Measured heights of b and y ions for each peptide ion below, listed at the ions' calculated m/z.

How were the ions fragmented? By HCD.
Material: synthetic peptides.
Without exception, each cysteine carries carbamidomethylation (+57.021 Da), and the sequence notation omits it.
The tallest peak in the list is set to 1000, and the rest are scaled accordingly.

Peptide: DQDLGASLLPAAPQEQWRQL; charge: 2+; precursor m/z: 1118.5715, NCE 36
(132.102; 6) y1
(244.093; 455) b2
(260.160; 23) y2
(359.120; 924) b3
(416.262; 173) y3
(472.204; 276) b4
(529.225; 154) b5
(600.262; 239) b6
(602.341; 144) y4
(662.344; 60) y11++
(687.294; 167) b7
(718.886; 12) y12++
(730.399; 181) y5
(800.378; 154) b8
(859.442; 61) y6
(913.463; 87) b9
(987.501; 22) y7
(1081.552; 7) b11
(1084.553; 722) y8
(1152.589; 7) b12
(1155.591; 179) y9
(1226.628; 60) y10
(1323.680; 1000) y11
(1436.765; 30) y12

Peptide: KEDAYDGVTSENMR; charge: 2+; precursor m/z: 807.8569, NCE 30
(175.119; 246) y1
(258.145; 121) b2
(373.172; 218) b3
(420.202; 116) y3
(444.209; 129) b4
(549.245; 70) y4
(607.272; 278) b5
(636.277; 205) y5
(722.299; 386) b6
(737.325; 486) y6
(836.393; 113) y7
(878.389; 107) b8
(893.415; 1000) y8
(1008.441; 448) y9
(1195.511; 46) b11
(1242.542; 292) y11
(1357.569; 457) y12
(1486.611; 279) y13

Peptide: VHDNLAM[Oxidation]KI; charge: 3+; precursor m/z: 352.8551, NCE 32
(132.102; 65) y1
(237.135; 930) b2
(260.197; 642) y2
(352.162; 738) b3
(407.232; 463) y3
(466.204; 1000) b4
(478.269; 393) y4
(579.289; 209) b5

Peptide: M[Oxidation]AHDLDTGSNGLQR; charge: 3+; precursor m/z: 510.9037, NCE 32
(175.119; 318) y1
(219.080; 21) b2
(292.628; 14) b5++
(294.167; 17) y5++
(303.178; 507) y2
(350.142; 102) b6++
(356.139; 93) b3
(400.666; 125) b7++
(416.262; 255) y3
(429.177; 62) b8++
(471.166; 232) b4
(473.283; 1000) y4
(558.225; 72) b11++
(584.250; 249) b5
(587.326; 732) y5
(674.358; 375) y6
(699.277; 585) b6
(731.379; 344) y7
(800.324; 101) b7
(832.427; 60) y8
(857.346; 198) b8
(944.378; 44) b9
(1115.442; 21) b11

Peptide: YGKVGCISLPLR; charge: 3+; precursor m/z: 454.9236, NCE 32
(175.119; 236) y1
(193.132; 157) y3++
(221.092; 28) b2
(249.674; 18) y4++
(288.203; 62) y2
(333.157; 44) b6++
(349.187; 39) b3
(385.256; 1000) y3
(433.215; 33) b8++
(448.255; 41) b4
(498.340; 309) y4
(505.277; 34) b5
(571.839; 30) y10++
(585.372; 851) y5
(600.350; 131) y11++
(665.308; 253) b6
(698.456; 107) y6
(778.392; 39) b7
(858.487; 24) y7
(865.424; 66) b8
(915.508; 137) y8
(1014.576; 91) y9

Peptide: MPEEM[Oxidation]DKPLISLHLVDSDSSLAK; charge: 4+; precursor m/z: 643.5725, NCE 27
(147.113; 23) y1
(218.150; 15) y2
(505.298; 30) y5
(513.251; 76) b13+++
(533.298; 73) y15+++
(544.244; 16) b9++
(550.946; 81) b14+++
(565.649; 104) y16+++
(583.969; 41) b15+++
(586.301; 44) y11++
(608.347; 19) y17+++
(622.311; 18) b16+++
(686.359; 35) y13++
(689.664; 27) b18+++
(695.701; 15) y19+++
(700.844; 21) b12++
(707.357; 45) y7
(738.716; 46) y20+++
(742.901; 52) y14++
(749.248; 30) b6
(769.373; 69) b13++
(781.730; 164) y21+++
(814.081; 1000) y22+++
(822.384; 88) y8
(847.970; 130) y16++
(877.343; 28) b7
(921.452; 136) y9
(1034.536; 61) y10

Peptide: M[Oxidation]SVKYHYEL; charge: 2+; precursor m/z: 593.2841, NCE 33
(132.102; 196) y1
(235.075; 501) b2
(261.145; 137) y2
(334.143; 418) b3
(381.684; 364) b6++
(424.208; 155) y3
(426.716; 96) y6++
(463.215; 273) b7++
(527.737; 447) b8++
(561.267; 673) y4
(625.301; 150) b5
(724.330; 316) y5
(762.360; 1000) b6
(852.425; 396) y6
(925.424; 143) b7
(951.493; 278) y7
(1038.526; 254) y8

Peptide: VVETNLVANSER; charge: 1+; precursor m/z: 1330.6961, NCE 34
(175.119; 1000) y1
(199.144; 113) b2
(304.162; 116) y2
(328.187; 157) b3
(391.194; 226) y3
(429.234; 79) b4
(505.237; 160) y4
(543.277; 300) b5
(576.274; 166) y5
(656.361; 667) b6
(675.342; 103) y6
(755.430; 128) b7
(788.426; 161) y7
(826.467; 86) b8
(902.469; 100) y8
(1003.517; 716) y9
(1156.584; 42) b11